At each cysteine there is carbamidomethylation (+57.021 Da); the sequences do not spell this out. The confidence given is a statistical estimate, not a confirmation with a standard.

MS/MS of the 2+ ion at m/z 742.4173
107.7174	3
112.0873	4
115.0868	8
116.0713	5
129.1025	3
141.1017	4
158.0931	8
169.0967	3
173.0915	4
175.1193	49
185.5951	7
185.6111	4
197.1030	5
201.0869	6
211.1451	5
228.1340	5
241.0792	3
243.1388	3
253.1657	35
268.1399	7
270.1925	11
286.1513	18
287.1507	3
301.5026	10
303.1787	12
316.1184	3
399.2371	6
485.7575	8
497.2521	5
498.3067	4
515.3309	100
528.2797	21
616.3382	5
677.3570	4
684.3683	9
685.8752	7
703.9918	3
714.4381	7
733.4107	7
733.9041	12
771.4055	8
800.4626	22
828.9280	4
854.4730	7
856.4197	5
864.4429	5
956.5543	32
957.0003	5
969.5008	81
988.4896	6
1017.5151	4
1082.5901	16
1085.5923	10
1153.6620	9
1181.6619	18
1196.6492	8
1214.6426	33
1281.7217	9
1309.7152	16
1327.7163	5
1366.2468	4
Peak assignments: 112.0873 -> R-NH3 immonium, 158.0931 -> y(1)-NH3, 175.1193 -> y(1), 228.1340 -> int. VQ, 253.1657 -> b(2)-NH3, 270.1925 -> b(2), 286.1513 -> y(2)-NH3, 303.1787 -> y(2), 399.2371 -> b(3), 498.3067 -> y(4)-NH3, 515.3309 -> y(4), 528.2797 -> b(4), 677.3570 -> y(12)-NH3++, 684.3683 -> b(6), 685.8752 -> y(12)++, 733.4107 -> precursor-H2O++, 733.9041 -> precursor-NH3++, 800.4626 -> y(7), 854.4730 -> b(8), 956.5543 -> y(9), 969.5008 -> b(9), 1082.5901 -> b(10), 1085.5923 -> y(10), 1153.6620 -> a(11), 1181.6619 -> b(11), 1214.6426 -> y(11), 1281.7217 -> a(12), 1309.7152 -> b(12)
Top hit: LREEGVGLDLVQR
Reliability: very high
Elemental formula: C63H110N20O21 | Error: +3.1 ppm | Cleavages seen: 10 of 12 | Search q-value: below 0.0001 | Neutral mass: 1482.820 Da

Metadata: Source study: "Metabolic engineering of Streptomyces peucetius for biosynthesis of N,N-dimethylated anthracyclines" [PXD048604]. Sample: Streptomyces peucetius subsp. caesius. The protease here was trypsin. Mass spectrometer: Q Exactive HF. Fragmentation method: HCD.